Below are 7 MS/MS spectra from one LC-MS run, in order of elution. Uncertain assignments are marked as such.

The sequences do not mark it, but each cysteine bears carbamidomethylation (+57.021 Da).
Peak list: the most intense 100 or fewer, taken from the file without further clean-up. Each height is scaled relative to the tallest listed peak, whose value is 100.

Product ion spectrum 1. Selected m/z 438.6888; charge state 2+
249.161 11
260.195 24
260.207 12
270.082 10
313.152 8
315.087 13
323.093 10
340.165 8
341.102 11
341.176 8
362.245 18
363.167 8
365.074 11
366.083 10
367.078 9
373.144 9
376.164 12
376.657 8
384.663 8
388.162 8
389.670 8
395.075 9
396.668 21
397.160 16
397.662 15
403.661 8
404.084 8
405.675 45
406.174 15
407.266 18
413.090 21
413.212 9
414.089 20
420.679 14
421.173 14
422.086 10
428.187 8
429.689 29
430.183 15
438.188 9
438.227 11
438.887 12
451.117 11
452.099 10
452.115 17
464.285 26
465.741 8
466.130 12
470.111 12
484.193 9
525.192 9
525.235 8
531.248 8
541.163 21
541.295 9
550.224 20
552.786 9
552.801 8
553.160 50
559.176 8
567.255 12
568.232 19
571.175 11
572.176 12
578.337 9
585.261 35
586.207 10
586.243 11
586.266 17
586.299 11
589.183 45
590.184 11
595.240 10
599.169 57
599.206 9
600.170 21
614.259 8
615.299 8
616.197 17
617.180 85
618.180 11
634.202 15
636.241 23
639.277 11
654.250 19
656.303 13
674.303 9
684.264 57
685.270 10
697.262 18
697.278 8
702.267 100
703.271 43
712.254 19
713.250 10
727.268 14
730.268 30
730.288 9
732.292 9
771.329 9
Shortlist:
* DSADGFLK, carrying an aluminium ion in place of three protons (+23.958 Da) at an undetermined site (0.90)
Measured neutral mass: 875.363 Da
Annotation: 260.195 [y2], 395.075 [b4-H2O], 407.266 [y3], 413.090 [b4], 429.689 [parent-H2O++], 430.183 [parent-NH3++], 452.099 [b5-H2O], 464.285 [y4], 470.111 [b5], 585.261 [y5-H2O], 586.243 [y5-NH3], 586.266 [y5-H2O M+1], 589.183 [a6], 590.184 [a6 M+1], 599.169 [b6-H2O], 600.170 [b6-H2O M+1], 617.180 [b6], 618.180 [b6 M+1], 656.303 [y6-H2O], 674.303 [y6], 702.267 [a7], 703.271 [a7 M+1], 712.254 [b7-H2O], 730.268 [b7]

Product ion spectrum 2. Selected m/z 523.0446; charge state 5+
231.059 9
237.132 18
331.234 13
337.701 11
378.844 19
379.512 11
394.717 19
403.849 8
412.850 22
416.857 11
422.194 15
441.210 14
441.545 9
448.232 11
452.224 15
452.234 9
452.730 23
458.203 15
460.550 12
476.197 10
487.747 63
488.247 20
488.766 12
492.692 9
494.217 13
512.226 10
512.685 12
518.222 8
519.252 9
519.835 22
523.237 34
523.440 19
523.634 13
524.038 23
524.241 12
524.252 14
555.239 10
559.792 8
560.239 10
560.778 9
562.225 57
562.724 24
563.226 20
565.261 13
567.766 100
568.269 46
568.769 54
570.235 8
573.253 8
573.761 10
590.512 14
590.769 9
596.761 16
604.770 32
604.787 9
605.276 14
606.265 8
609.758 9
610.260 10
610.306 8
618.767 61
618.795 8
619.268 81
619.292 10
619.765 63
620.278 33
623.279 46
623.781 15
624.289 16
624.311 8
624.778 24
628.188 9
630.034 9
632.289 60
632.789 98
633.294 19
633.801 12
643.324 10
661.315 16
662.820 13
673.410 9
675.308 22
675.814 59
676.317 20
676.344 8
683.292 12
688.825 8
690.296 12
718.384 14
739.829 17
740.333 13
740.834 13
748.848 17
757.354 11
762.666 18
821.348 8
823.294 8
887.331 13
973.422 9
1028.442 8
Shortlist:
* ESSHNSSFELIGSTIPSYQPCNR with an M+1 precursor (0.15)
* ESSHN(deam)SSFELIGSTIPSYQPCNR (0.10)
* HFHTALHSGCTNLYSHQQCRR with an M+1 precursor (0.10)
Measured neutral mass: 2610.187 Da (M+1 peak)
Annotation for the leading candidate: 567.766 [y9++], 568.269 [y9++ M+1], 568.769 [y9++ M+2]

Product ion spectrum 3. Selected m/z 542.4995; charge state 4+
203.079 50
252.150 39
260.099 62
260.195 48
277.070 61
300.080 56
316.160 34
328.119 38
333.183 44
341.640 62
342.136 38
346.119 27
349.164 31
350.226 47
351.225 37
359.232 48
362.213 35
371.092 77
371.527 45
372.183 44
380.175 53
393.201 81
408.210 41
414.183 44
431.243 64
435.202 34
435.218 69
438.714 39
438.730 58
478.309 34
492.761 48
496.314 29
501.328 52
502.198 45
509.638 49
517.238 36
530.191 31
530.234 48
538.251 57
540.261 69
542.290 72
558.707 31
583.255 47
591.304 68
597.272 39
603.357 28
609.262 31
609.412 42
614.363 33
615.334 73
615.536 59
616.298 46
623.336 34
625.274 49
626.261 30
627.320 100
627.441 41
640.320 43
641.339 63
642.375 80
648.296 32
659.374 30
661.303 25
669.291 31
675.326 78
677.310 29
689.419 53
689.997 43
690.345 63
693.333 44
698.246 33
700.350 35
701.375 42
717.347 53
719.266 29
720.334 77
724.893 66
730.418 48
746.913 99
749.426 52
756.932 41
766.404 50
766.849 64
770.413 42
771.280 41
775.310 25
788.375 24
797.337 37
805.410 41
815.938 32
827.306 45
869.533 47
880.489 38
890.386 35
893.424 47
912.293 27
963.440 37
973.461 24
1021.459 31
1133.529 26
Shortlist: unknown
Measured neutral mass: 2165.969 Da

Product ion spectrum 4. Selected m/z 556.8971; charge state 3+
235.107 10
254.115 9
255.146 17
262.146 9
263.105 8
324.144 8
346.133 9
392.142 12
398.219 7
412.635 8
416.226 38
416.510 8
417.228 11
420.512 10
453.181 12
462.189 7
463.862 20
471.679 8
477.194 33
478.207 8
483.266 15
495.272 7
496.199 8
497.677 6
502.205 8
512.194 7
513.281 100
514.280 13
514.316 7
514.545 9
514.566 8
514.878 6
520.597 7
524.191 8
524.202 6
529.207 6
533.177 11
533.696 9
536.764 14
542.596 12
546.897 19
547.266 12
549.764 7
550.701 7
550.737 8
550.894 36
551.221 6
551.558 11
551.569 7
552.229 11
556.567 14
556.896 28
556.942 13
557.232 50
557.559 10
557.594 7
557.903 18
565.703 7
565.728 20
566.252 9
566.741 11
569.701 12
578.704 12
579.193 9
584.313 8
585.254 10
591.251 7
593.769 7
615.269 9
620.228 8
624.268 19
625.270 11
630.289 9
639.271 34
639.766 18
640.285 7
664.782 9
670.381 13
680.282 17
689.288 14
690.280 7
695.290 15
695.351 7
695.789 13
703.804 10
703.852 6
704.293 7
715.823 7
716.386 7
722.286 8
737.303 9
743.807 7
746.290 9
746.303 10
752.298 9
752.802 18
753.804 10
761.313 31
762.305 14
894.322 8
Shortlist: not identified
Measured neutral mass: 1667.669 Da

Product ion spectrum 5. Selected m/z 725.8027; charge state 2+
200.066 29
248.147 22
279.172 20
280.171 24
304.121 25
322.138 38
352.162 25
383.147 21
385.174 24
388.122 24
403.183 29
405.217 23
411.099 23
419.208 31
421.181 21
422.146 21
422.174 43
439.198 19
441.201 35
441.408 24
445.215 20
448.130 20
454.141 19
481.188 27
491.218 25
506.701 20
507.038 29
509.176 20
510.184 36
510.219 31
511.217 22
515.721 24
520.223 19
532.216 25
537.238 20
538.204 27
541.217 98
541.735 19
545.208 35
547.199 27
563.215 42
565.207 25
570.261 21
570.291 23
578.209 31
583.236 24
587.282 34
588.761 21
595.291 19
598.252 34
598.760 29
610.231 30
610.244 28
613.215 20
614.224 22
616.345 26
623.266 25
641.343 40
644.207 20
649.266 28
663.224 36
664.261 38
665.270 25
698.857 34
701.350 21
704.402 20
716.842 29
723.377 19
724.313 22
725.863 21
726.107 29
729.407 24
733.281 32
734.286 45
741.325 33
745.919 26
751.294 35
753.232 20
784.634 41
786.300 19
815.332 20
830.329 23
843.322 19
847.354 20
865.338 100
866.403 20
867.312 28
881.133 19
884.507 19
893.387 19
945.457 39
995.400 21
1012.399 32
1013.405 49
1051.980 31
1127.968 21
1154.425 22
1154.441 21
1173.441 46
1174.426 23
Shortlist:
* SVTDCTSNFCLF (0.99)
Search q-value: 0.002
Measured neutral mass: 1449.591 Da
Stretches of unproven order: S1-D4, L11-F12
Annotation: 279.172 [y2], 385.174 [b4-H2O], 403.183 [b4], 439.198 [y3], 545.208 [b5-H2O], 563.215 [b5], 664.261 [b6], 665.270 [b6 M+1], 733.281 [b7-H2O], 751.294 [b7], 865.338 [b8], 1012.399 [b9], 1154.425 [b10-H2O]

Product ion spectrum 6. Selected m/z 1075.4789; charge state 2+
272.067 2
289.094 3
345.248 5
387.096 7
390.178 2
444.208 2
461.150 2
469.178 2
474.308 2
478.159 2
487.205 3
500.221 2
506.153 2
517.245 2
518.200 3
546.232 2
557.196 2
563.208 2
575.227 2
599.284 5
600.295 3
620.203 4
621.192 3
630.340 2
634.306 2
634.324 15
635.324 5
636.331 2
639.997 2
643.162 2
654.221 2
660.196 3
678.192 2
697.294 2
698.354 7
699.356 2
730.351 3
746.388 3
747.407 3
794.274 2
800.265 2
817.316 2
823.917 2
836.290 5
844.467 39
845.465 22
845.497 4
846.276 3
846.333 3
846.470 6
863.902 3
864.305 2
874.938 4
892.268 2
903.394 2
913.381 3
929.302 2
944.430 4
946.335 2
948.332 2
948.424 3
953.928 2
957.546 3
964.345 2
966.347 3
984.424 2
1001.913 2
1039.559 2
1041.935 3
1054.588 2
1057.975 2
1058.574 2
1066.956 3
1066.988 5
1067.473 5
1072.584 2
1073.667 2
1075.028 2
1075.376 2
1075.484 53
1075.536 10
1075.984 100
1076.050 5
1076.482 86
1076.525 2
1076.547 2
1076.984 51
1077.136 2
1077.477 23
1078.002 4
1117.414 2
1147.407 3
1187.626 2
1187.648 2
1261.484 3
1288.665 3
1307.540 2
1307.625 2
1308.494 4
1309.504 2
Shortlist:
* ECDTNGWTNN(deam)IPLCEVVK (0.85)
* ECDTNGWTN(deam)NIPLCEVVK (0.10)
The doubt is over which residue is modified.
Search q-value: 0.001
Measured neutral mass: 2148.943 Da
Stretches of unproven order: E1-T4, G6-T8, C14-E15, V16-K18
Annotation for the leading candidate: 272.067 [b2-H2O], 345.248 [y3], 387.096 [b3-H2O], 444.208 [TNN(deam)I internal], 478.159 [a4], 500.221 [PLCE internal], 506.153 [b4], 599.284 [PLCEV internal], 620.203 [b5], 634.324 [y5], 635.324 [y5 M+1], 636.331 [y5 M+2], 660.196 [b6-NH3], 698.354 [PLCEVV internal], 699.356 [PLCEVV internal M+1], 747.407 [y6], 844.467 [y7], 845.465 [y7 M+1], 846.276 [b7-NH3], 946.335 [b8-H2O], 957.546 [y8], 964.345 [b8], 1066.956 [parent-NH3++], 1072.584 [y9], 1075.484 [parent++], 1075.984 [parent++ M+1], 1076.482 [parent++ M+2], 1076.984 [parent++ M+3]

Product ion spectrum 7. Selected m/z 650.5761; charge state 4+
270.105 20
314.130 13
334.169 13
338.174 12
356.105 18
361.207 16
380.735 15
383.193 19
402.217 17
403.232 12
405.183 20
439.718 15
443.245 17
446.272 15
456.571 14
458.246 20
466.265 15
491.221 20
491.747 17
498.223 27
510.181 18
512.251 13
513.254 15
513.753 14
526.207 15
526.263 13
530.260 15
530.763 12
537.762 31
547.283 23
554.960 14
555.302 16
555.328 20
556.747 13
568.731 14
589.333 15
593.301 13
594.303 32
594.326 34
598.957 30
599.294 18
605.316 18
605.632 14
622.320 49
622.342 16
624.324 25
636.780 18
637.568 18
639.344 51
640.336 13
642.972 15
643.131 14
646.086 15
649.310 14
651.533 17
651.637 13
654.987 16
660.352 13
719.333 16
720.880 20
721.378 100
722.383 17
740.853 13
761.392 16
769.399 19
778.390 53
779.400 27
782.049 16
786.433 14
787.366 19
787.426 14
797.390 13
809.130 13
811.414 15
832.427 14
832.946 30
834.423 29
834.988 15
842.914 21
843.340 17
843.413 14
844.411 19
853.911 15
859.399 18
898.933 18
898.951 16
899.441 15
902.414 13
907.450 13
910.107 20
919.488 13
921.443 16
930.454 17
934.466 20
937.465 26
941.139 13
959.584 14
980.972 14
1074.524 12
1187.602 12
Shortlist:
* QKPDGIFQEDGPVIHQEMIGGFR with an M+1 precursor (0.70)
* QKPDGIFQ(deam)EDGPVIHQEMIGGFR (0.15)
Either deamidation, or the instrument picked a heavier isotope.
Measured neutral mass: 2598.275 Da (M+1 peak)
Annotation for the leading candidate: 383.193 [PDGI internal], 513.254 [b9-H2O++], 513.753 [b9-H2O++ M+1], 526.207 [HQEM internal], 526.263 [b5], 530.260 [PDGIF internal], 537.762 [y9++], 594.303 [y10++], 622.320 [b6-NH3], 639.344 [b6], 720.880 [y13++], 721.378 [y13++ M+1], 769.399 [b7-NH3], 778.390 [y14++], 842.914 [y15++], 843.413 [y15++ M+1], 937.465 [y8], 1074.524 [y9], 1187.602 [y10]

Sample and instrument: Species in the dataset: Homo sapiens and Sus scrofa domesticus. Sample conditions: material: bioengineered gastric mucus (organoid air-liquid interface monolayer); strain: gastric organoid. enzyme=trypsin. Instrument for these spectra: Bruker Daltonics timsTOF series.